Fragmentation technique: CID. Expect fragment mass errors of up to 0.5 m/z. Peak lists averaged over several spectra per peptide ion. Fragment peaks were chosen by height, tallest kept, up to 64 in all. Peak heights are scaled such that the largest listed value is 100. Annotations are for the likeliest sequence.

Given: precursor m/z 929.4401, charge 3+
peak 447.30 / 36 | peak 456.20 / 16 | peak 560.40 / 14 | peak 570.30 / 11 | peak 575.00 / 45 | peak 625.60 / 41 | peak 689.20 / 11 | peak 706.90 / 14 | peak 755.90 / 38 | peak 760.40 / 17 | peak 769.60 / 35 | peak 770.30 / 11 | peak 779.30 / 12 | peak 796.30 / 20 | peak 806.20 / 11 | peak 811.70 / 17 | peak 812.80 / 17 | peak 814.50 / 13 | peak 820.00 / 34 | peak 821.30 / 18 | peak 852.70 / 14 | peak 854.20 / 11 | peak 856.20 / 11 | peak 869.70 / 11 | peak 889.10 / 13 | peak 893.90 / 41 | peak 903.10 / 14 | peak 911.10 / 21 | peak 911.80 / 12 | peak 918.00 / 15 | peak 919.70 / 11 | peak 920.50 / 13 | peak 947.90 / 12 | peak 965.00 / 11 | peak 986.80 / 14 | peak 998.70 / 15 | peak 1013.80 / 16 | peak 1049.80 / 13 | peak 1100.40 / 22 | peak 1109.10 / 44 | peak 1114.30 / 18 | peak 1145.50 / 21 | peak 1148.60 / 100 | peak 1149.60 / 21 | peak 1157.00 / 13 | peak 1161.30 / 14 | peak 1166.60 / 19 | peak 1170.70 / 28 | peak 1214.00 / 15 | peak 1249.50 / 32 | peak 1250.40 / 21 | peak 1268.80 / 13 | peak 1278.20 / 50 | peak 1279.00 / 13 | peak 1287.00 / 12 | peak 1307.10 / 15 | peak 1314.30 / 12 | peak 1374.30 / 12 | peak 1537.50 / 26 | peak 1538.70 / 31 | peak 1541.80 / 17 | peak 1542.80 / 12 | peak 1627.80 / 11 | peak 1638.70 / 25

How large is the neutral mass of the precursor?
Take the m/z, subtract 1.00728, multiply what remains by 3, and you get 2785.298 Da.

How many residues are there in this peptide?
The peptide is 23 residues long.

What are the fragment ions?
y4 447.30 | b4 456.20 | y5 560.40 | b5 570.30 | y10^2 575.00 | y11^2 625.60 | y6 689.20 | y12^2 706.90 | y7 760.40 | b12^2 769.60 | b7-17 779.30 | b7 796.30 | b13^2 820.00 | y14^2 821.30 | y15-18^2 893.90 | y15^2 903.10 | b16^2 1013.80 | b17^2 1049.80 | y18^2 1109.10 | b18^2 1114.30 | b9 1145.50 | y10 1148.60 | y10 isotope 1149.60 | b19^2 1170.70 | b20^2 1214.00 | y11 1249.50 | y11 isotope 1250.40 | b21^2 1278.20 | y21^2 1287.00 | b22^2 1307.10 | b12 1537.50 | b12 isotope 1538.70 | b13 1638.70

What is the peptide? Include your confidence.
NVLENPEWYTQYTPYQAEISQGR
How sure: 99%